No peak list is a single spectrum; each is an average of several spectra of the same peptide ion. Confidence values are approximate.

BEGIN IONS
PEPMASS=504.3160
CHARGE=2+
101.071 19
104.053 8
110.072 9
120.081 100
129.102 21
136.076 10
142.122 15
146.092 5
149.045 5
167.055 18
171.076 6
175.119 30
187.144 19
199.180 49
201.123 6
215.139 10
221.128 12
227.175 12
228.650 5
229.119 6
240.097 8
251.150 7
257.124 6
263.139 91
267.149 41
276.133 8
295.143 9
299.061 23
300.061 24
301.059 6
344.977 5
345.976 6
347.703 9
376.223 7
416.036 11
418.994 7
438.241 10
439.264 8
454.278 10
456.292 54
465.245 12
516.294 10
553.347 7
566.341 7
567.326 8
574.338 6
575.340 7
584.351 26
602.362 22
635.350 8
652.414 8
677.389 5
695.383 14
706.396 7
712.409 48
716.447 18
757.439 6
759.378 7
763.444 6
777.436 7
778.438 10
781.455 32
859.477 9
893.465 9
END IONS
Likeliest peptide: LIEVVHIGK
Estimated confidence: probable, 90%
PTMs: none
Chemical formula: C47H82N12O12
Matched intensity: 16%
Cleavages seen: 4 of 8
From protein: Potassium-transporting ATPase ATP-binding subunit (kdpB, P03960)
Residues the ladder does not order: H6-K9
Interpreted peaks: 110.072 (imm. H), 129.102 (y1-H2O+), 199.180 (a2+), 227.175 (b2+), 439.264 (y8-NH3++), 454.278 (y4+), 553.347 (y5+), 652.414 (y6+), 763.444 (y7-H2O+), 781.455 (y7+)

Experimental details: Sample: Escherichia coli. Dissociation method: HCD.